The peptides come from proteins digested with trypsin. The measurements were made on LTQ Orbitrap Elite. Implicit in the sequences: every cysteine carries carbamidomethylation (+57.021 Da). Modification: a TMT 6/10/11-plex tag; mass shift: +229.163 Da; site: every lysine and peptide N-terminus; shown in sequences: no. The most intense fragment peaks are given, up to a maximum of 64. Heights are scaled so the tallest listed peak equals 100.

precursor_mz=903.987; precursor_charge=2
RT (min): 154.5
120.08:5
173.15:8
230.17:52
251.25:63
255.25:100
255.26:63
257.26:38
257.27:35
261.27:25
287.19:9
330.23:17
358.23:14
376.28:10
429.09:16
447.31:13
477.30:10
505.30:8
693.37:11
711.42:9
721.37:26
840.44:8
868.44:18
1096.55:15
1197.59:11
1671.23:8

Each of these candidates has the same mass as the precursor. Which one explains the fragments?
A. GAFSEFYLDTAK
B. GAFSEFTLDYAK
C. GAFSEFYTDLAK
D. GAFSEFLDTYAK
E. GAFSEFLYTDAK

(D)

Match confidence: confident, 99%
Annotated peaks: F immonium (120.08); tag ion (230.17); b1 (287.19); a2 (330.23); b2 (358.23); y1 (376.28); y2 (447.31); a3 (477.30); b3 (505.30); a5 (693.37); y4 (711.42); b5 (721.37); b6 (868.44); b8 (1096.55); b9 (1197.59)